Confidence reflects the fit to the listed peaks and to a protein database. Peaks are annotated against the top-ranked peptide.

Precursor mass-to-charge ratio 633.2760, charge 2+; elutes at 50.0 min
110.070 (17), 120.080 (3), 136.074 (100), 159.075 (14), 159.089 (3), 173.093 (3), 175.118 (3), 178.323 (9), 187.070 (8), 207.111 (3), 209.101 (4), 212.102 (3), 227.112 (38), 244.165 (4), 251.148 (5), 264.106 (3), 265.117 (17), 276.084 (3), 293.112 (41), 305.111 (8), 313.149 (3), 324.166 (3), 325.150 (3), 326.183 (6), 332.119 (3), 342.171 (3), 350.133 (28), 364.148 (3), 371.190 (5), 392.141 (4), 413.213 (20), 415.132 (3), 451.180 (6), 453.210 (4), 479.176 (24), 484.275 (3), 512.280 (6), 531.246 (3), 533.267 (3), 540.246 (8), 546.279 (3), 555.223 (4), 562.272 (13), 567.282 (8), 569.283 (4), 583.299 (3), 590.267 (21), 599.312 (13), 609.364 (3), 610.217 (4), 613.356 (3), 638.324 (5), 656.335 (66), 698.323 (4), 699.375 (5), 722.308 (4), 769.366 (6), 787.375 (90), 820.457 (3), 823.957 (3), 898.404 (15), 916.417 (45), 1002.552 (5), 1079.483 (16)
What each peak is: imm. Y (136.074) | y8 (787.375) | y7 (656.335) | y9 (916.417) | int(YE) (293.112) | y2 (227.112) | b3 (350.133) | b4 (479.176) | y4 (413.213) | int(YE-CO) (265.117) | imm. H (110.070) | y10 (1079.483) | y9-H2O (898.404) | a2 (159.075) | y6 (599.312) | b2 (187.070) | y10++ (540.246) | a4 (451.180) | y5 (512.280) | y3 (326.183) | y8-H2O (769.366) | y7-H2O (638.324) | y2-H2O (209.101) | b5 (610.217) | int(SVH) (324.166) | b3-H2O (332.119) | int(AYE) (364.148)
Best hit: DAYEMGSVSVHA, very strong
Elemental formula: C53H80N14O20S | Backbone bonds with an ion: 9 of 11 | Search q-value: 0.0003 | Precursor neutral mass: 1264.537 Da | Order not fixed by the main ion series: D1-A2, H11-A12

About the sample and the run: Organisms in this study: Yarrowia lipolytica and Rhodotorula toruloides. Recorded for this sample: strain: IFO0880; material: cells; method: label-free data-dependent acquisition, Orbitrap Fusion Lumos. Proteins were subjected to digestion with trypsin. MS/MS fragmentation: HCD.